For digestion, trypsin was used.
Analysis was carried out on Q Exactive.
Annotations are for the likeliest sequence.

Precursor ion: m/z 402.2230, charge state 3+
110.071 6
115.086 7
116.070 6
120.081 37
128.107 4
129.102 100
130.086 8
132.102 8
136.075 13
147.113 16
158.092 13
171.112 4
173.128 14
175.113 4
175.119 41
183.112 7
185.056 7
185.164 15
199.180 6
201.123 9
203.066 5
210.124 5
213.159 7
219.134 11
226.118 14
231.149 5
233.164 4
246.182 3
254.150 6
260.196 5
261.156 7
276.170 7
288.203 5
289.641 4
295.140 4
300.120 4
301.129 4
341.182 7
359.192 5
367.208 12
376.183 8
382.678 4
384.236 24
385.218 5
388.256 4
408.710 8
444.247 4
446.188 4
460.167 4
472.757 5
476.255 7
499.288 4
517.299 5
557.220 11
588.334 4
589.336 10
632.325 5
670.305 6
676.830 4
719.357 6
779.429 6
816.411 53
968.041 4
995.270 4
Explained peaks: {"y1 +K": 147.113, "y2 +L": 260.196, "y3 +Q": 388.256, "y4 +E": 517.299, "y5 +D": 632.325, "y6 +S": 719.357, "y7 +P": 816.411, "y7^2": 408.710, "y8^2 +K": 472.757, "y1-H2O": 129.102, "y1-NH3": 130.086, "y4-H2O": 499.288, "a2": 233.164, "internal PSD": 300.120, "internal SDEQ": 460.167, "internal PSDEQ": 557.220, "internal PSDEQL": 670.305, "imm(F)": 120.081}
Rank 1: LFKPSDEQLK
Probability correct: 0.99
Elemental formula: C55H89N13O17 | Theoretical neutral mass: 1203.6499 Da | Error: -2.3 ppm | Intensity explained: 44% | Backbone bonds with an ion: 8 of 9 | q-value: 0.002 | Precursor neutral mass: 1203.647 Da | Peptide ends: one end was not made by the enzyme